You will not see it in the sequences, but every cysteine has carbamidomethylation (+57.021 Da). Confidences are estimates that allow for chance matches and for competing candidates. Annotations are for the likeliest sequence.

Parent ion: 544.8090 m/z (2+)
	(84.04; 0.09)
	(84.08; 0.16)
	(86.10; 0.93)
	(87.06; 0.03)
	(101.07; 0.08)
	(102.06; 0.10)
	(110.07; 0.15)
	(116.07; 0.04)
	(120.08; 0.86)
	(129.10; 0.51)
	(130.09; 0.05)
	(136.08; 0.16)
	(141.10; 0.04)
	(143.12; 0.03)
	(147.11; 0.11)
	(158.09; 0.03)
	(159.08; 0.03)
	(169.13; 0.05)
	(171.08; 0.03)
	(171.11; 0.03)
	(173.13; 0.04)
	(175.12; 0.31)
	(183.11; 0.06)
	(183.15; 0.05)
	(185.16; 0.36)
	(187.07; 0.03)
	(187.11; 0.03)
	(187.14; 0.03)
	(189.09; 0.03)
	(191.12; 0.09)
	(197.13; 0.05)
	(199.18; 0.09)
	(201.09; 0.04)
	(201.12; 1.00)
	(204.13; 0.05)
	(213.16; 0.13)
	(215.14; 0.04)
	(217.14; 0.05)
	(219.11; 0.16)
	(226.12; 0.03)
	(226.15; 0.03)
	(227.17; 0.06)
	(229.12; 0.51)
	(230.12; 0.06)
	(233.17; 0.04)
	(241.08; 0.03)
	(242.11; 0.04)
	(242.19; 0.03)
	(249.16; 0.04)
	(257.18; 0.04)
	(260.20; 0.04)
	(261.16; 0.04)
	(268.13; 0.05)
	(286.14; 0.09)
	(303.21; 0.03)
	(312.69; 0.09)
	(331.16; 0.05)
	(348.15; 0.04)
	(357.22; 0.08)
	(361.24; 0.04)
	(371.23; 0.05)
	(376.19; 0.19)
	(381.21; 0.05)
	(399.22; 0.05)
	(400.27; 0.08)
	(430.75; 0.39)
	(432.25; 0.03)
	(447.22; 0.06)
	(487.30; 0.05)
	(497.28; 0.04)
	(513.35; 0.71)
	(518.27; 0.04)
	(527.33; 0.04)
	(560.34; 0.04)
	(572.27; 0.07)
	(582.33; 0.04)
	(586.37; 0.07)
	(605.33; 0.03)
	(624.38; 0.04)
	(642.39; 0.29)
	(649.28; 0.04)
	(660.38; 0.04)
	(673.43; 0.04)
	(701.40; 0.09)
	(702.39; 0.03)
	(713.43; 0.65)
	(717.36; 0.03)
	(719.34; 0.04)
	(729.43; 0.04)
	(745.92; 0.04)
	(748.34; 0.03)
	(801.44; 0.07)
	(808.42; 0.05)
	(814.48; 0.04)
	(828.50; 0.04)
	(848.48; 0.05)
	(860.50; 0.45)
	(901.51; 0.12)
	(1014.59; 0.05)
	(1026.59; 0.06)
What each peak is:
y1 175.12
y2 303.21
y4 513.35
y4 2+ 257.18
y5 642.39
y6 713.43
y6 2+ 357.22
y7 860.50
y7 2+ 430.75
y8 2+ 487.30
b2 229.12
b3 376.19
b4 447.22
y1-NH3 158.09
y5-H2O 624.38
y5-H2O 2+ 312.69
a2 201.12
internal-FA-CO 191.12
internal-AE 201.09
internal-FA 219.11
internal-IK 242.19
internal-FAE 348.15
immonium E-H2O 84.04
immonium K-NH3 84.08
immonium L/I 86.10
immonium E 102.06
immonium F 120.08
Top hit: DLFAEPIKR (0.99)
Elemental formula: C50H81N13O14
Monoisotopic mass: 1087.6026 Da
Matched intensity: 62%
Cleavages seen: 7 of 8
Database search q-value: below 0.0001

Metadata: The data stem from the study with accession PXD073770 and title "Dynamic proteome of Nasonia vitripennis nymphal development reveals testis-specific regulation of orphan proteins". The analysed material came from Nasonia vitripennis. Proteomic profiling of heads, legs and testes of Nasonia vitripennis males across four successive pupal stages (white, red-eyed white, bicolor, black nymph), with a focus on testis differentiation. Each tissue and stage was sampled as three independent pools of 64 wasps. Proteolytic enzyme: trypsin. Source instrument: Q Exactive HF.